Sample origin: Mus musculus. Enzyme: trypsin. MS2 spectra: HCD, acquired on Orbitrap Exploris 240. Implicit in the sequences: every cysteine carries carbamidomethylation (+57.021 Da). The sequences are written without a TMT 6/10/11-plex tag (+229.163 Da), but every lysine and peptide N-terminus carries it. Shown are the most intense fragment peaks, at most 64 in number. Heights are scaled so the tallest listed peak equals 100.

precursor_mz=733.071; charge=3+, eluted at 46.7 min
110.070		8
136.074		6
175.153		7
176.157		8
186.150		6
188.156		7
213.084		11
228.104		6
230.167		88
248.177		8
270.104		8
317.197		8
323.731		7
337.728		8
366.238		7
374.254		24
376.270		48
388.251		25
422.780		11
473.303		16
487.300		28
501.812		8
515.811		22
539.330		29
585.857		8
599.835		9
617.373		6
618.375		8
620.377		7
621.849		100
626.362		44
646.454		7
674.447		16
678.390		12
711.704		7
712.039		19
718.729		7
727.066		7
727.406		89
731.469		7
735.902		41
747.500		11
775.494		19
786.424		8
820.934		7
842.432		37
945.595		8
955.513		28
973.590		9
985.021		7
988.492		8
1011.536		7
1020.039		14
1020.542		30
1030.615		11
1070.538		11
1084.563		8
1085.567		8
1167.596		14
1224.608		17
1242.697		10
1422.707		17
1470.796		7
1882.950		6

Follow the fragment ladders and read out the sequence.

The precursor appears at m/z 733.071 with charge 3+; its neutral mass is 2196.191 Da.

From the C-terminus, the y series, with water plus one proton (19.018) as its origin:
y1 376.270: +357.252 = K(+229.16)
y2 539.330: +163.060 = Y
y3 626.362: +87.032 = S
y4 727.406: +101.044 = T
y5 842.432: +115.026 = D
y6 955.513: +113.081 = L/I
y7 1070.538: +115.025 = D
y8 1167.596: +97.058 = P
y9 1224.608: +57.012 = G
y11 1422.707: +198.099 = tentatively P + T, order unknown
From: last y ion; to: whole peptide (MH+); difference: 774.49 = an unassigned stretch

b ladder, read from the N-terminal end, beginning with a proton (1.007):
b1 317.197: +316.190 = S with the terminal +229.16
b2 674.447: +357.250 = K(+229.16)
b3 775.494: +101.047 = T
b5 973.590: +198.096 = tentatively P + T, order unknown
b6 1030.615: +57.025 = G
b8 1242.697: +212.082 = tentatively D + P, order unknown
b10 1470.796: +228.099 = tentatively D + L/I, or E + V, or M + P, or N + N, order unknown

These singly charged ions give only part of the sequence: SKT<198.096>GPDLDTSYK. L is written for L/I.

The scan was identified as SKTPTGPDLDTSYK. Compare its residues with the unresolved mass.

- PT: calculated 198.100, observed 198.096
Calculated mass 2196.225 Da; observed 2196.191 Da.

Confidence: 99%
Fragment assignments: 136.07 [immonium Y] | 213.08 [PD internal] | 230.17 [whole tag] | 270.10 [GPD internal] | 317.20 [b1] | 337.73 [b2^2+] | 376.27 [y1] | 388.25 [b3^2+] | 487.30 [b5^2+] | 515.81 [b6^2+] | 539.33 [y2] | 621.85 [b8^2+] | 626.36 [y3] | 646.45 [a2] | 674.45 [b2] | 678.39 [b9^2+] | 727.07 [parent-H2O^3+] | 727.41 [y4] | 735.90 [b10^2+] | 747.50 [a3] | 775.49 [b3] | 786.42 [b11^2+] | 820.93 [b12-H2O^2+] | 842.43 [y5] | 945.60 [a5] | 955.51 [y6] | 973.59 [b5] | 1030.62 [b6] | 1070.54 [y7] | 1167.60 [y8] | 1224.61 [y9] | 1242.70 [b8] | 1422.71 [y11] | 1470.80 [b10]